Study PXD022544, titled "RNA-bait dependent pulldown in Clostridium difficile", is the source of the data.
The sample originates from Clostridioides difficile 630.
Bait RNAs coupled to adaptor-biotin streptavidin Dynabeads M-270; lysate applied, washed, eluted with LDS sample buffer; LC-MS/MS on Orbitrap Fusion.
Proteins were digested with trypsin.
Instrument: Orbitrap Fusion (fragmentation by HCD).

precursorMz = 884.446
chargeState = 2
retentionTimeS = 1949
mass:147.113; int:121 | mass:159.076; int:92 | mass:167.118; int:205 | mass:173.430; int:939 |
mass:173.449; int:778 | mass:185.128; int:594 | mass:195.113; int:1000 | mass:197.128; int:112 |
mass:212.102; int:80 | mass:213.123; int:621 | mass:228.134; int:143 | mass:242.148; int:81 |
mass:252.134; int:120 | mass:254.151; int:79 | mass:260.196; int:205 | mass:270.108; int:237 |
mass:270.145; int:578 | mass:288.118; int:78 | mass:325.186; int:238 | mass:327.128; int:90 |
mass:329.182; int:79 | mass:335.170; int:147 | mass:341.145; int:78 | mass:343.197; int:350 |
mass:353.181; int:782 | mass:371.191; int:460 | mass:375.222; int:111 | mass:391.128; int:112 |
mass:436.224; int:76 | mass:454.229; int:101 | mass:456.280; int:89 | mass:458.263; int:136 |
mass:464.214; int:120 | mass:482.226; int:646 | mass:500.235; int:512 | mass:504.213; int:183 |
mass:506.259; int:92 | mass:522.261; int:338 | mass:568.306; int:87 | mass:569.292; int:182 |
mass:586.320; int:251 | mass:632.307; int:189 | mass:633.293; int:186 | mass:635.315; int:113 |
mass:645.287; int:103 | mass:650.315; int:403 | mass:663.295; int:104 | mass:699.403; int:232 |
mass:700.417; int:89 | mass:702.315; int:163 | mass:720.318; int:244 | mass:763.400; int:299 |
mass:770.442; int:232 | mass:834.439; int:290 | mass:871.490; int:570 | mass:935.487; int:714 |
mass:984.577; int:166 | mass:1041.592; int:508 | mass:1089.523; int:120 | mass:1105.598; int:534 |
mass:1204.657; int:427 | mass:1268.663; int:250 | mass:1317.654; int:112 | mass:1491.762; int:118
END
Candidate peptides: {"(+42.01)-VAGTEYGITAIQM(+15.99)DIK": "probable"}
Intensity explained: 76%; Bond coverage: 14 of 15; Protein: Polyribonucleotide nucleotidyltransferase (pnp, Q18BI4); Protein's organism: Clostridioides difficile; Measured neutral mass: 1766.877 Da
Fragment assignments: 147.113 (y1), 260.196 (y2), 375.222 (y3), 522.261 (y4), 650.315 (y5), 763.400 (y6), 834.439 (y7), 935.487 (y8), 1105.598 (y10), 1268.663 (y11), 213.123 (b2), 270.145 (b3), 371.191 (b4), 500.235 (b5), 663.295 (b6), 720.318 (b7), 458.263 (y4-CH4SO), 586.320 (y5-CH4SO), 632.307 (y5-H2O), 633.293 (y5-NH3), 699.403 (y6-CH4SO), 770.442 (y7-CH4SO), 871.490 (y8-CH4SO), 984.577 (y9-CH4SO), 1041.592 (y10-CH4SO), 1204.657 (y11-CH4SO), 1491.762 (y14-CH4SO), 195.113 (b2-H2O), 252.134 (b3-H2O), 353.181 (b4-H2O), 482.226 (b5-H2O), 645.287 (b6-H2O), 702.315 (b7-H2O), 185.128 (a2), 242.148 (a3), 343.197 (a4), 159.076 (int GT), 270.108 (int GTE-H2O), 288.118 (int GTE), 391.128 (int QM(+15.99)D), 504.213 (int IQM(+15.99)D)